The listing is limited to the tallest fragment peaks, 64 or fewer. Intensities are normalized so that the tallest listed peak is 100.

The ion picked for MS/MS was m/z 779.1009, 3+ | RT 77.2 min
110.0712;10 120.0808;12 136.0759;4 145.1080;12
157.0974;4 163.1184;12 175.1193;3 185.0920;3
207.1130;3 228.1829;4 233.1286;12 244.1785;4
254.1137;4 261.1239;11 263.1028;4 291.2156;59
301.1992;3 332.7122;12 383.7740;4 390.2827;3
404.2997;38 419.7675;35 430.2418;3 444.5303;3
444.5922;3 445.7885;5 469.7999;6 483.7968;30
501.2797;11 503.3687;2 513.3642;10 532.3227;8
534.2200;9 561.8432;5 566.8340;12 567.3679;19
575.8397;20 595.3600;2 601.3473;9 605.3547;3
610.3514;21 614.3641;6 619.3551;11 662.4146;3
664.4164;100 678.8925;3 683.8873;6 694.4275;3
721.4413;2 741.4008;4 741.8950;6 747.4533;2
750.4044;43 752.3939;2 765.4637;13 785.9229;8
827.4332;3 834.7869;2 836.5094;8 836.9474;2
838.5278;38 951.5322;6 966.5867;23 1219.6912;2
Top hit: (+144.10)-VIRPLDQPSSFDATPYIK(+144.10) (0.99)
PTMs: an iTRAQ 4-plex tag on the N-terminus and an iTRAQ 4-plex tag on K18 | Share of listed intensity explained: 83% | Cleavages seen: 14 of 17 | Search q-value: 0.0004
Peak identities: F immonium (120.0808), Y immonium (136.0759), tag ion (145.1080), PS-CO internal (157.0974), PS internal (185.0920), PY-CO internal (233.1286), b1 (244.1785), PY internal (261.1239), FD internal (263.1028), y1 (291.2156), y4²⁺ (332.7122), y2 (404.2997), b6²⁺ (419.7675), b7²⁺ (483.7968), b3 (513.3642), b8²⁺ (532.3227), PSSFD internal (534.2200), b9-H2O²⁺ (566.8340), y3 (567.3679), b9²⁺ (575.8397), b10-H2O²⁺ (610.3514), b10²⁺ (619.3551), y4 (664.4164), b11-H2O²⁺ (683.8873), b12-H2O²⁺ (741.4008), b12-NH3²⁺ (741.8950), y5-H2O (747.4533), b12²⁺ (750.4044), y5 (765.4637), b13²⁺ (785.9229), b14-H2O²⁺ (827.4332), y6 (836.5094), b6 (838.5278), y7 (951.5322), b7 (966.5867), b10-H2O (1219.6912)

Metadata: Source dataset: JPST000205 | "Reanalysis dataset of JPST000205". Taxon: Homo sapiens. Sample conditions: strain: HCT116; material: cells; health: colorectal cancer; itraq mix: metastatic clone (116, 117) vs non-metastatic parent clone (114, 115). Digestion: trypsin. Tandem mass spectra were obtained on LTQ Orbitrap Velos.